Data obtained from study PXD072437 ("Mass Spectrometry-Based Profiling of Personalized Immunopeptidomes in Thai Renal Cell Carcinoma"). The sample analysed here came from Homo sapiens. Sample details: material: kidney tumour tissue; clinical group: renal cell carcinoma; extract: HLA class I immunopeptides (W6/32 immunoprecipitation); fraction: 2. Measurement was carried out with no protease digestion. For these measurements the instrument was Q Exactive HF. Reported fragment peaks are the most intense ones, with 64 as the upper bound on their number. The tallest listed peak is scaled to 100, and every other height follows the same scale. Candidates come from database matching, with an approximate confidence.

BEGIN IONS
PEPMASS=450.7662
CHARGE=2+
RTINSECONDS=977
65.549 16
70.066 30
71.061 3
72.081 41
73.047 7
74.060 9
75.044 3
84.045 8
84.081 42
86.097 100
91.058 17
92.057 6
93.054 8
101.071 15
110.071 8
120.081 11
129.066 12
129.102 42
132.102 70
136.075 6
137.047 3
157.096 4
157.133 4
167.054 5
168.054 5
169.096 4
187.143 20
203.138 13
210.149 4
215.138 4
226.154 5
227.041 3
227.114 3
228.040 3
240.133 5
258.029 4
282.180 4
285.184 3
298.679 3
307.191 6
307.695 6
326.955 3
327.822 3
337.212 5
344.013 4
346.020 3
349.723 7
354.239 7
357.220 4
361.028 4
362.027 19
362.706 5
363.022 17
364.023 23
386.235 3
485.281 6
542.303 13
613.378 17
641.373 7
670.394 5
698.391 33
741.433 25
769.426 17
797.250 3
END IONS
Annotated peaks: 132.102 = y1 | 203.138 = y2 | 357.220 = b3 | 485.281 = b4 | 542.303 = b5 | 641.373 = b6 | 698.391 = b7 | 769.426 = b8 | 227.114 = b2-17 | 613.378 = a6 | 670.394 = a7 | 741.433 = a8 | 72.081 = immonium V | 84.045 = immonium Q-17 | 86.097 = immonium L/I | 101.071 = immonium Q
Leading candidate: SRLQGVGAL
ID confidence: 0.99
Alternative assignments: nothing close
Chemical formula: C38H69N13O12; Calculated monoisotopic mass: 899.5189 Da; Error: -1.1 ppm; Matched intensity: 47%; Cleavages seen: 6 of 8; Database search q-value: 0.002; Stretches of unproven order: S1-L3